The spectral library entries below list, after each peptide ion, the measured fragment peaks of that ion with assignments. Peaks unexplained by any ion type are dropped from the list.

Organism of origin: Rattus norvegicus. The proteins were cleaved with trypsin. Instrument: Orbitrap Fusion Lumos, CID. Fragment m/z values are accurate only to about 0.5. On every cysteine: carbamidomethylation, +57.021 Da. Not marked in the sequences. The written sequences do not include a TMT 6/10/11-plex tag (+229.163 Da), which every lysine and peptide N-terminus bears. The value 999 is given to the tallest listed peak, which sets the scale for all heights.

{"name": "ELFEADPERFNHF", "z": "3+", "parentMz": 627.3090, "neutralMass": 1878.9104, "mz": [359.18,472.30,473.82,566.70,621.69,748.38,749.35,789.49,819.47,849.45,857.92,934.48,935.51,946.42], "intensity": [28,61,999,166,312,182,29,693,50,91,189,766,197,74], "annotation": ["b1","b2","y7++","y9++","parent-H2O+++","b4","b4 M+1","b11++","b5","y6","b12++","b6","b6 M+1","y7"]}
ID confidence: firm

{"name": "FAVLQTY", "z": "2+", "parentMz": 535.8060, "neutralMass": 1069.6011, "mz": [283.16,524.19,526.84,547.29,660.37,788.47,889.48], "intensity": [77,36,999,49,35,146,43], "annotation": ["y2","y4","parent-H2O++","b3","b4","b5","b6"]}
ID confidence: good

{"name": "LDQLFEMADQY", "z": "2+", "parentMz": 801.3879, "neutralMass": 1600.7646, "mz": [315.26,408.12,425.21,496.20,586.35,627.32,699.45,756.26,757.39,792.26,846.50,903.34,975.61,1106.60,1177.56,1292.63], "intensity": [80,84,161,135,76,337,339,265,69,706,650,146,999,654,733,317], "annotation": ["a1","y3-NH3","y3","y4","b3","y5","b4","y6","y6 M+1","parent-H2O++","b5","y7","b6","b7","b8","b9"]}
ID confidence: firm

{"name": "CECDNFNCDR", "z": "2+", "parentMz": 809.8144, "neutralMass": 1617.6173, "mz": [362.28,390.20,433.15,491.33,519.24,547.22,564.27,651.24,679.27,694.25,711.33,794.26,801.02,825.31,826.14,880.35,908.34,909.30,940.38,1055.50,1056.60,1100.41,1169.49,1211.36,1229.47,1329.60,1426.61,1444.55], "intensity": [43,69,33,53,102,31,62,51,65,46,73,999,769,719,58,22,110,24,43,142,25,176,115,39,102,26,25,371], "annotation": ["a1","b1","y3-NH3","a2","b2","y4-NH3","y4","a3","b3","y5-NH3","y5","b4","parent-H2O++","y6","y6 M+1","a5","b5","b5 M+1","y7","b6","b6 M+1","y8","b7","y9-H2O","y9","b8","b9-H2O","b9"]}
ID confidence: firm